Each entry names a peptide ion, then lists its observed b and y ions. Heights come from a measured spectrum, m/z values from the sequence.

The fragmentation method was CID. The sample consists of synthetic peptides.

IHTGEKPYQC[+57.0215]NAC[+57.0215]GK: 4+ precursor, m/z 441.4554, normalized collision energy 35
(147.113 2) (y1)
(176.603 1) (b3^2)
(182.586 1) (y3^2)
(204.134 10) (y2)
(205.113 1) (b4^2)
(218.105 3) (y4^2)
(222.790 1) (b6^3)
(251.150 5) (b2)
(255.141 1) (b7^3)
(269.635 4) (b5^2)
(275.126 7) (y5^2)
(309.496 1) (b8^3)
(333.682 6) (b6^2)
(352.182 100) (b9^3)
(352.198 100) (b3)
(355.141 14) (y6^2)
(364.165 66) (y3)
(382.208 1) (b7^2)
(405.526 13) (b10^3)
(409.187 6) (y10^3)
(409.219 6) (b4)
(419.171 3) (y7^2)
(435.202 69) (y4)
(443.540 1) (b11^3)
(452.201 2) (y11^3)
(463.740 17) (b8^2)
(471.208 1) (y12^3)
(500.702 1) (y8^2)
(504.891 4) (y13^3)
(520.562 8) (b13^3)
(527.769 65) (b9^2)
(538.262 7) (b5)
(539.570 5) (b14^3)
(549.229 34) (y9^2)
(549.245 34) (y5)
(550.577 11) (y14^3)
(607.785 21) (b10^2)
(613.276 41) (y10^2)
(664.806 45) (b11^2)
(677.798 1) (y11^2)
(700.325 11) (b12^2)
(709.276 10) (y6)
(763.410 1) (b7)

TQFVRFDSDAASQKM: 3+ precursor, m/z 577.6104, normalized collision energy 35
(230.114 15) (b2)
(247.126 1) (y4^2)
(278.153 2) (y2)
(282.644 3) (y5^2)
(316.679 1) (b5^2)
(318.163 1) (y6^2)
(377.182 6) (b3)
(390.214 2) (b6^2)
(406.212 9) (y3)
(419.192 20) (y8^2)
(447.727 7) (b7^2)
(476.250 6) (b4)
(491.243 4) (b8^2)
(493.244 13) (y4)
(550.240 10) (y10^2)
(564.281 17) (y5)
(584.275 4) (b10^2)
(619.794 8) (b11^2)
(628.290 6) (y11^2)
(632.352 2) (b5)
(635.318 7) (y6)
(663.310 2) (b12^2)
(677.825 20) (y12^2)
(727.339 13) (b13^2)
(750.345 7) (y7)
(751.359 100) (y13^2)
(779.420 1) (b6)
(791.386 22) (b14^2)
(815.388 2) (y14^2)
(837.377 5) (y8)
(894.447 2) (b7)
(952.404 1) (y9)
(981.479 1) (b8)
(1096.506 1) (b9)
(1099.472 1) (y10)
(1167.543 1) (b10)
(1238.580 1) (b11)
(1325.612 1) (b12)
(1354.642 1) (y12)
(1453.671 1) (b13)

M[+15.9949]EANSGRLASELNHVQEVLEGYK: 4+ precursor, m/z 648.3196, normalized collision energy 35
(248.624 1) (y4^2)
(277.085 6) (b2)
(305.166 1) (y5^2)
(310.176 1) (y2)
(348.122 5) (b3)
(367.198 7) (y3)
(381.664 2) (b7^2)
(401.212 1) (y10^3)
(419.221 3) (y7^2)
(438.206 7) (b8^2)
(439.226 1) (y11^3)
(462.165 3) (b4)
(483.251 5) (y8^2)
(496.240 5) (y4)
(509.572 8) (b14^3)
(517.240 3) (b10^2)
(519.935 2) (y13^3)
(532.785 8) (y9^2)
(549.197 6) (b5)
(585.281 6) (b16^3)
(601.314 4) (y10^2)
(606.219 3) (b6)
(609.324 7) (y5)
(610.320 8) (y16^3)
(628.295 33) (b17^3)
(638.304 2) (b12^2)
(658.336 4) (y11^2)
(661.318 3) (b18^3)
(662.353 3) (y17^3)
(681.360 9) (y18^3)
(695.325 7) (b13^2)
(708.393 7) (y6)
(714.878 10) (y12^2)
(742.027 9) (b20^3)
(748.385 64) (y20^3)
(761.034 1) (b21^3)
(762.320 1) (b7)
(763.854 7) (b14^2)
(772.064 100) (y21^3)
(779.399 8) (y13^2)
(813.389 3) (b15^2)
(815.079 18) (y22^3)
(815.389 18) (b22^3)
(822.915 39) (y14^2)
(837.435 8) (y7)
(858.434 8) (y15^2)
(875.404 1) (b8)
(877.418 3) (b16^2)
(914.976 1) (y16^2)
(941.939 6) (b17^2)
(946.441 3) (b9)
(965.494 20) (y8)
(991.473 5) (b18^2)
(1021.537 1) (y18^2)
(1048.016 1) (b19^2)
(1064.562 4) (y9)
(1112.537 1) (b20^2)
(1141.047 1) (b21^2)
(1157.593 1) (y21^2)
(1162.516 1) (b11)
(1201.621 1) (y10)
(1222.114 1) (y22^2)
(1389.643 1) (b13)

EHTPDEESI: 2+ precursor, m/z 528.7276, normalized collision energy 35
(219.134 65) (y2)
(233.108 1) (b4^2)
(267.109 4) (b2)
(290.622 1) (b5^2)
(348.177 9) (y3)
(355.143 1) (b6^2)
(368.156 9) (b3)
(419.664 5) (b7^2)
(463.180 76) (b8^2)
(465.209 1) (b4)
(477.219 6) (y4)
(580.236 8) (b5)
(592.246 1) (y5)
(689.299 9) (y6)
(709.279 23) (b6)
(790.346 4) (y7)
(838.321 100) (b7)
(925.353 86) (b8)
(927.405 1) (y8)

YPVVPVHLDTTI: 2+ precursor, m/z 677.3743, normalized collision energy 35
(233.150 6) (y2)
(261.123 7) (b2)
(334.197 1) (y3)
(350.187 1) (y6^2)
(360.192 14) (b3)
(396.724 1) (b7^2)
(448.248 5) (y8^2)
(449.224 1) (y4)
(453.266 1) (b8^2)
(459.260 28) (b4)
(497.782 1) (y9^2)
(510.779 2) (b9^2)
(547.316 2) (y10^2)
(556.313 1) (b5)
(561.303 5) (b10^2)
(562.308 8) (y5)
(595.843 18) (y11^2)
(611.827 11) (b11^2)
(655.381 5) (b6)
(699.367 7) (y6)
(792.440 6) (b7)
(798.436 1) (y7)
(895.488 100) (y8)
(905.524 3) (b8)
(994.557 26) (y9)
(1020.551 3) (b9)
(1093.625 19) (y10)
(1121.599 2) (b10)
(1190.678 1) (y11)
(1222.647 1) (b11)

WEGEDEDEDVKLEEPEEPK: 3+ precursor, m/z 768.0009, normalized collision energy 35
(244.166 2) (y2)
(300.155 1) (y5^2)
(316.129 7) (b2)
(373.151 1) (b3)
(373.208 1) (y3)
(429.198 1) (y7^2)
(502.193 1) (b4)
(502.251 1) (y4)
(549.787 7) (y9^2)
(599.304 18) (y5)
(599.322 18) (y10^2)
(617.220 1) (b5)
(656.835 3) (y11^2)
(721.357 5) (y12^2)
(723.307 1) (b12^2)
(728.346 6) (y6)
(746.263 1) (b6)
(778.870 4) (y13^2)
(787.828 1) (b13^2)
(843.391 11) (y14^2)
(852.350 1) (b14^2)
(857.389 5) (y7)
(861.290 1) (b7)
(900.876 17) (b15^2)
(900.905 17) (y15^2)
(965.397 3) (b16^2)
(965.426 3) (y16^2)
(970.473 5) (y8)
(990.332 1) (b8)
(993.937 100) (y17^2)
(1029.919 3) (b17^2)
(1058.458 10) (y18^2)
(1078.445 1) (b18^2)
(1098.568 1) (y9)
(1105.359 3) (b9)
(1197.636 1) (y10)
(1204.428 1) (b10)
(1312.663 1) (y11)
(1332.523 1) (b11)
(1441.706 1) (y12)
(1445.607 1) (b12)
(1556.733 1) (y13)
(1574.649 1) (b13)
(1685.775 1) (y14)
(1703.692 1) (b14)
(1929.787 1) (b16)
(1929.845 1) (y16)

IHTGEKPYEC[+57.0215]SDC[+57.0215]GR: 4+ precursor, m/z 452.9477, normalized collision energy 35
(175.119 3) (y1)
(196.589 7) (y3^2)
(232.140 18) (y2)
(251.150 6) (b2)
(254.103 10) (y4^2)
(255.141 1) (b7^3)
(269.635 3) (b5^2)
(297.619 8) (y5^2)
(309.496 1) (b8^3)
(333.682 11) (b6^2)
(352.510 15) (b9^3)
(377.634 10) (y6^2)
(382.208 2) (b7^2)
(392.171 100) (y3)
(405.854 78) (b10^3)
(409.219 1) (b4)
(442.155 29) (y7^2)
(463.740 7) (b8^2)
(467.524 67) (y11^3)
(473.207 83) (b12^3)
(486.531 5) (y12^3)
(507.198 56) (y4)
(520.214 8) (y13^3)
(523.687 5) (y8^2)
(526.550 19) (b13^3)
(528.261 67) (b9^2)
(538.262 11) (b5)
(545.557 3) (b14^3)
(565.900 8) (y14^3)
(572.213 5) (y9^2)
(594.230 28) (y5)
(608.277 72) (b10^2)
(636.261 2) (y10^2)
(651.793 26) (b11^2)
(666.357 1) (b6)
(700.782 2) (y11^2)
(709.306 22) (b12^2)
(729.293 1) (y12^2)
(754.261 2) (y6)
(763.410 1) (b7)
(779.817 1) (y13^2)
(789.322 1) (b13^2)
(848.346 1) (y14^2)
(883.303 1) (y7)
(926.473 1) (b8)
(1046.367 1) (y8)
(1055.516 1) (b9)

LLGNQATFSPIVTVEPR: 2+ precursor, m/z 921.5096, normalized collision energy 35
(272.172 11) (y2)
(284.197 1) (b3)
(398.240 3) (b4)
(401.214 15) (y3)
(499.287 1) (y9^2)
(500.283 7) (y4)
(526.298 6) (b5)
(597.336 7) (b6)
(601.330 76) (y5)
(623.346 1) (y11^2)
(698.383 6) (b7)
(700.399 19) (y6)
(722.893 1) (y13^2)
(779.915 1) (y14^2)
(808.426 8) (y15^2)
(813.483 3) (y7)
(845.452 12) (b8)
(864.968 4) (y16^2)
(910.536 66) (y8)
(932.484 6) (b9)
(997.568 100) (y9)
(1029.536 1) (b10)
(1142.620 6) (b11)
(1144.636 61) (y10)
(1241.689 23) (b12)
(1245.684 68) (y11)
(1316.721 41) (y12)
(1342.737 3) (b13)
(1441.805 8) (b14)
(1444.779 7) (y13)
(1558.822 1) (y14)
(1570.848 10) (b15)
(1615.844 2) (y15)
(1667.900 1) (b16)
(1728.928 1) (y16)

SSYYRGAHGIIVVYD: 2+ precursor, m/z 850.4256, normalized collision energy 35
(297.108 4) (y2)
(338.135 1) (b3)
(393.182 1) (b7^2)
(396.177 2) (y3)
(458.250 1) (y8^2)
(461.712 2) (b8^2)
(490.223 6) (b9^2)
(495.245 1) (y4)
(501.198 1) (b4)
(522.280 1) (y10^2)
(546.765 19) (b10^2)
(600.330 2) (y11^2)
(603.307 49) (b11^2)
(608.329 4) (y5)
(652.841 100) (b12^2)
(657.299 4) (b5)
(702.375 92) (b13^2)
(714.321 3) (b6)
(721.413 6) (y6)
(763.394 2) (y13^2)
(778.435 7) (y7)
(783.907 53) (b14^2)
(785.358 13) (b7)
(915.493 5) (y8)
(922.417 9) (b8)
(979.438 2) (b9)
(986.531 1) (y9)
(1043.552 1) (y10)
(1092.522 11) (b10)
(1199.653 1) (y11)
(1205.606 13) (b11)
(1304.675 10) (b12)
(1362.716 1) (y12)
(1403.743 1) (b13)

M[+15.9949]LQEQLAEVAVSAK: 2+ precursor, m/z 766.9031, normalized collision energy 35
(218.150 2) (y2)
(261.127 20) (b2)
(305.182 69) (y3)
(352.203 1) (y7^2)
(389.185 34) (b3)
(404.250 41) (y4)
(444.263 2) (y9^2)
(475.287 83) (y5)
(508.293 3) (y10^2)
(518.228 31) (b4)
(574.356 54) (y6)
(636.843 33) (y12^2)
(646.286 38) (b5)
(703.398 70) (y7)
(759.371 22) (b6)
(774.436 87) (y8)
(830.408 29) (b7)
(887.520 86) (y9)
(959.450 30) (b8)
(1015.578 73) (y10)
(1058.519 54) (b9)
(1129.556 46) (b10)
(1144.621 100) (y11)
(1228.624 71) (b11)
(1272.679 82) (y12)
(1315.656 10) (b12)
(1385.763 10) (y13)
(1386.693 9) (b13)

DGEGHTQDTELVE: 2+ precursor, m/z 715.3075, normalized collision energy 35
(247.129 6) (y2)
(299.117 1) (b6^2)
(302.098 1) (b3)
(359.120 1) (b4)
(360.213 2) (y3)
(363.146 1) (b7^2)
(420.660 1) (b8^2)
(471.183 2) (b9^2)
(489.255 1) (y4)
(496.179 1) (b5)
(535.705 12) (b10^2)
(564.762 1) (y10^2)
(590.303 1) (y5)
(592.247 100) (b11^2)
(597.226 1) (b6)
(629.283 1) (y11^2)
(641.781 84) (b12^2)
(657.794 2) (y12^2)
(725.285 2) (b7)
(833.389 1) (y7)
(840.312 4) (b8)
(934.436 1) (y8)
(941.360 4) (b9)
(1070.402 14) (b10)
(1071.495 5) (y9)
(1128.517 1) (y10)
(1183.486 30) (b11)
(1282.555 3) (b12)

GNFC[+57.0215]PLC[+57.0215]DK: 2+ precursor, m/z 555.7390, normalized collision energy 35
(172.072 4) (b2)
(262.140 6) (y2)
(268.131 1) (y4^2)
(319.140 24) (b3)
(396.673 3) (y6^2)
(422.170 16) (y3)
(470.207 65) (y7^2)
(479.171 28) (b4)
(527.228 8) (y8^2)
(535.254 9) (y4)
(576.224 1) (b5)
(632.307 100) (y5)
(689.308 8) (b6)
(792.338 51) (y6)
(849.338 8) (b7)
(939.406 15) (y7)
(964.365 10) (b8)
(1053.449 1) (y8)